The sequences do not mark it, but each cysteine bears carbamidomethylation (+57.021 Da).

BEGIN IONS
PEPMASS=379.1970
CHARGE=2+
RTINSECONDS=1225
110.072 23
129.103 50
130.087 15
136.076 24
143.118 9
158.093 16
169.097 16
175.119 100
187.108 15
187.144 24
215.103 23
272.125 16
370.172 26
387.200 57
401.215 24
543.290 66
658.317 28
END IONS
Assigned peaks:
158.093 y(1)-NH3+
175.119 y(1)+
187.108 a(2)+
215.103 b(2)+
272.125 b(3)+
370.172 y(3)-NH3+
387.200 y(3)+
543.290 y(5)+
658.317 y(6)+
Leading candidate: VDGVPDR (prob. 0.99)
Modifications: none
Formula: C31H52N10O12
Calculated monoisotopic mass: 756.3766 Da
Error: +3.7 ppm
Matched intensity: 65%
Backbone bonds with an ion: 5 of 6
Source protein: Chromatin assembly factor 1 subunit A (CHAF1A, A0A9L0QWW4)
Organism: Equus caballus
Observed mass: 756.379 Da

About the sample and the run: Material from Equus caballus was analysed. Sample details: material: synovial fluid; extract: native (no depletion). Digestion enzyme: trypsin. The instrument used was Q Exactive.